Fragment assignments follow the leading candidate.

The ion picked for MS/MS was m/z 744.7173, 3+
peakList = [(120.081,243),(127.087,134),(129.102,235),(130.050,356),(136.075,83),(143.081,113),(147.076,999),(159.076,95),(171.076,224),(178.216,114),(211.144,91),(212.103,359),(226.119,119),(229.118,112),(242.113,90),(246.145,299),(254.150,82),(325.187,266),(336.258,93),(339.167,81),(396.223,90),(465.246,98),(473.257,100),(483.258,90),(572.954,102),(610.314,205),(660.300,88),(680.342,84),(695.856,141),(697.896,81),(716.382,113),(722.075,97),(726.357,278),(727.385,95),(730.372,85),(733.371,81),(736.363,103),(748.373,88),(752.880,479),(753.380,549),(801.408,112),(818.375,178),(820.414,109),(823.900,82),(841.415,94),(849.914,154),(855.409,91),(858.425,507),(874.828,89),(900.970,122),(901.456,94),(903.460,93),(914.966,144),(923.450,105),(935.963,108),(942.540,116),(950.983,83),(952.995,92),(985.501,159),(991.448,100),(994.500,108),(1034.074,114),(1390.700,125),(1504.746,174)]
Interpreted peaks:
  147.08 y1
  246.15 y2
  818.38 b7
  1390.70 b12
  695.86 b12 2+
  1504.75 b13
  752.88 b13 2+
  801.41 b14 2+
  858.43 b15 2+
  914.97 b16 2+
  130.05 y1-NH3
  229.12 y2-NH3
  849.91 b15-NH3 2+
  325.19 internal PNI
  396.22 internal PNIA
  483.26 internal PNIAS
  753.38 b13 2+ iso1
Best candidate: AM(ox)KEENVKTVLMNPNIASVQ (85%)
Modified residues: oxidation on M2
Calculated mass: 2231.1290 Da
Backbone bonds with an ion: 8 of 19
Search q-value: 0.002
Order not shown by the fragments: A1-V7, K8-M12, A17-S18

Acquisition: Taxonomy: Homo sapiens. Experimental condition: extract: HLA-I bound peptides (immunoprecipitation). Digestion enzyme: none used. MS/MS on Orbitrap Fusion Lumos, fragmentation by HCD.